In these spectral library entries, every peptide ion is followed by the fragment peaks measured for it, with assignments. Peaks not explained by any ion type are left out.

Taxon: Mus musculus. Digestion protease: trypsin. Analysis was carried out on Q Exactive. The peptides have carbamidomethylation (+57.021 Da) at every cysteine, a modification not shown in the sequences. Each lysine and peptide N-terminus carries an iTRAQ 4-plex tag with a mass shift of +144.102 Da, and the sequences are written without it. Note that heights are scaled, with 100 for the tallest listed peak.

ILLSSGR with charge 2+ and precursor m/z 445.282
112.087; 7.60 (R-NH3 immonium)
145.108; 73.00 (intact tag)
157.108; 2.26 (y1-H2O)
158.092; 24.49 (y1-NH3)
175.119; 39.90 (y1)
215.114; 13.74 (y2-NH3)
230.198; 14.74 (a1)
232.140; 8.24 (y2)
258.193; 20.27 (b1)
296.197; 2.47 (internal-LLS-H2O)
302.145; 14.13 (y3-NH3)
314.209; 2.91 (internal-LLS)
319.171; 5.96 (y3)
371.277; 13.49 (b2)
388.195; 12.50 (y4-H2O)
389.177; 14.31 (y4-NH3)
406.204; 28.67 (y4)
456.366; 4.13 (a3)
484.362; 7.87 (b3)
501.278; 8.58 (y5-H2O)
502.263; 5.04 (y5-NH3)
519.288; 46.03 (y5)
553.383; 4.86 (b4-H2O)
614.365; 4.31 (y6-H2O)
615.346; 5.59 (y6-NH3)
632.372; 100.00 (y6)
715.446; 2.18 (b6)
Confidence: firm, 99%

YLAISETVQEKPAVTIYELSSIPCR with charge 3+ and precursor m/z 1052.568
101.071; 6.44 (Q immonium)
136.076; 24.26 (Y immonium)
145.109; 59.70 (intact tag)
158.092; 8.61 (y1-NH3)
175.119; 44.50 (y1)
280.178; 11.54 (a1)
318.127; 8.37 (y2-NH3)
415.175; 15.60 (y3-NH3)
421.256; 37.61 (b2)
432.202; 25.08 (y3)
464.294; 10.41 (a3)
492.294; 100.00 (b3)
530.305; 7.69 (internal-QEK)
605.379; 14.65 (b4)
719.352; 15.23 (y6)
803.445; 8.07 (b6-H2O)
832.433; 23.07 (y7)
922.498; 9.62 (b7)
1124.535; 21.13 (y9)
1237.630; 6.77 (y10)
1338.669; 16.00 (y11)
1605.829; 41.44 (y14)
Confidence: firm, 99%

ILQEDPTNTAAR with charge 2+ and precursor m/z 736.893
145.108; 24.17 (intact tag)
158.092; 2.55 (y1-NH3)
171.113; 1.29 (internal-PT-CO)
175.119; 13.39 (y1)
181.097; 1.34 (internal-PT-H2O)
199.108; 1.86 (internal-PT)
216.098; 2.44 (internal-TN)
229.130; 2.01 (y2-NH3)
230.198; 7.48 (a1)
242.150; 1.92 (internal-LQ)
246.156; 2.54 (y2)
258.193; 14.32 (b1)
295.140; 2.64 (internal-PTN-H2O)
300.167; 1.47 (y3-NH3)
313.150; 3.70 (internal-PTN)
317.193; 2.57 (y3)
355.124; 1.22 (internal-QED-H2O)
371.277; 5.23 (b2)
373.135; 1.46 (internal-QED)
414.198; 3.78 (internal-PTNT)
418.240; 2.84 (y4)
471.341; 2.34 (a3)
485.236; 2.39 (internal-PTNTA)
499.336; 6.35 (b3)
515.257; 2.78 (y5-NH3)
532.284; 2.74 (y5)
556.273; 1.62 (internal-PTNTAA)
628.379; 3.09 (b4)
633.333; 1.59 (y6)
712.374; 6.46 (y7-H2O)
713.359; 7.04 (y7-NH3)
726.381; 1.22 (b5-NH3)
730.384; 100.00 (y7)
743.406; 8.83 (b5)
828.385; 1.47 (y8-NH3)
845.411; 5.48 (y8)
956.448; 1.08 (y9-H2O)
974.454; 5.09 (y9)
1084.502; 1.37 (y10-H2O)
1085.488; 3.84 (y10-NH3)
1102.512; 5.77 (y10)
1215.596; 11.19 (y11)
Confidence: firm, 99%

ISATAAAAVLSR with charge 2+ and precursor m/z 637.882
145.108; 63.89 (intact tag)
158.092; 8.35 (y1-NH3)
175.119; 48.52 (y1)
214.119; 3.89 (internal-AAA)
230.198; 12.61 (a1)
245.124; 6.31 (y2-NH3)
258.193; 21.38 (b1)
262.151; 4.76 (y2)
345.225; 12.46 (b2)
358.208; 6.12 (y3-NH3)
388.267; 6.23 (a3)
398.252; 6.42 (b3-H2O)
416.262; 14.70 (b3)
499.300; 9.50 (b4-H2O)
517.312; 6.96 (b4)
545.345; 5.05 (y5)
570.337; 5.80 (b5-H2O)
588.348; 10.56 (b5)
616.379; 8.92 (y6)
628.876; 6.81 (prec-H2O++)
659.387; 10.06 (b6)
687.414; 18.28 (y7)
730.421; 10.12 (b7)
758.452; 24.33 (y8)
801.457; 6.97 (b8)
859.500; 29.36 (y9)
930.538; 17.97 (y10)
999.561; 6.89 (y11-H2O)
1017.569; 100.00 (y11)
Confidence: firm, 99%

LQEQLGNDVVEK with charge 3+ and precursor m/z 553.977
102.055; 9.08 (E immonium)
145.109; 35.69 (intact tag)
258.193; 6.18 (b1)
287.099; 10.54 (internal-GND)
291.215; 100.00 (y1)
386.252; 14.74 (b2)
400.183; 5.75 (internal-LGND)
402.247; 23.93 (y2-H2O)
420.258; 53.56 (y2)
487.300; 6.11 (a3)
515.295; 29.13 (b3)
519.326; 74.26 (y3)
615.359; 7.93 (a4)
618.395; 13.01 (y4)
643.354; 70.62 (b4)
733.423; 6.05 (y5)
739.411; 6.60 (b5-NH3)
756.439; 21.88 (b5)
813.459; 9.56 (b6)
1024.526; 9.41 (b8-H2O)
1025.510; 7.84 (b8-NH3)
1042.530; 22.72 (b8)
Confidence: firm, 99%

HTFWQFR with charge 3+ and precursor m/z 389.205
101.071; 2.85 (Q immonium)
110.071; 3.04 (H immonium)
112.087; 3.37 (R-NH3 immonium)
120.081; 70.90 (F immonium)
141.588; 4.41 (b1++)
145.108; 11.25 (intact tag)
157.108; 1.40 (y1-H2O)
158.092; 21.46 (y1-NH3)
159.092; 100.00 (W immonium)
175.119; 36.11 (y1)
183.106; 2.52 (b2-H2O++)
192.112; 2.28 (b2++)
248.139; 3.74 (internal-QF-CO)
254.173; 2.89 (a1)
276.135; 1.82 (internal-QF)
282.168; 12.05 (b1)
287.150; 2.06 (internal-WQ-CO)
305.161; 9.72 (y2-NH3)
315.145; 4.28 (internal-WQ)
322.187; 22.69 (y2)
355.221; 1.36 (a2)
365.205; 7.09 (b2-H2O)
383.216; 8.63 (b2)
432.235; 5.17 (y3-H2O)
433.219; 22.99 (y3-NH3)
450.246; 27.93 (y3)
502.290; 2.51 (a3)
512.274; 1.78 (b3-H2O)
530.284; 1.74 (b3)
619.299; 2.37 (y4-NH3)
636.326; 15.66 (y4)
783.394; 1.42 (y5)
Confidence: firm, 99%